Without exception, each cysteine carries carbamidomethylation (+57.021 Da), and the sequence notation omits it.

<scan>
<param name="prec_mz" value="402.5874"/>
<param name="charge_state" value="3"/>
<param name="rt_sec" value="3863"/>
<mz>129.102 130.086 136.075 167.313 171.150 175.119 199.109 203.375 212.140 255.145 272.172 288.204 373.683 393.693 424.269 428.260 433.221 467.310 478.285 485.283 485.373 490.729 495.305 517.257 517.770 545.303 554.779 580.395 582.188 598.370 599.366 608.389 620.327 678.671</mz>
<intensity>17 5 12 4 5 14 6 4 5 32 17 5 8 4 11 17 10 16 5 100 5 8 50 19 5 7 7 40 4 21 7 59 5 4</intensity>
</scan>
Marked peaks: 485.283: y5 | 608.389: b6 | 495.305: b5 | 580.395: a6 | 255.145: y2-17 | 598.370: y6 | 428.260: y4 | 272.172: y2 | 467.310: a5 | 175.119: y1 | 424.269: b4 | 478.285: b5-17
Candidate sequences:
#1 RPVAALLGGVPR - 0.99
Mass error: -0.0 ppm
Matched intensity: 71%
Cleavages seen: 7 of 11
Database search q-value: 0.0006
Source protein: DEAD-box ATP-dependent RNA helicase RhpA (rhlE, Q1LK67)
Residues: 543-554
Measured neutral mass: 1204.740 Da
Order not fixed by the main ion series: R1-A4, G9-V10

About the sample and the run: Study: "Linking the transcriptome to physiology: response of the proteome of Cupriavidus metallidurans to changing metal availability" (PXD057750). Biological source: Cupriavidus metallidurans CH34. Sample conditions: medium: Tris-buffered mineral salt medium with sodium gluconate. Digested with trypsin. Instrument: Orbitrap Exploris 480, HCD.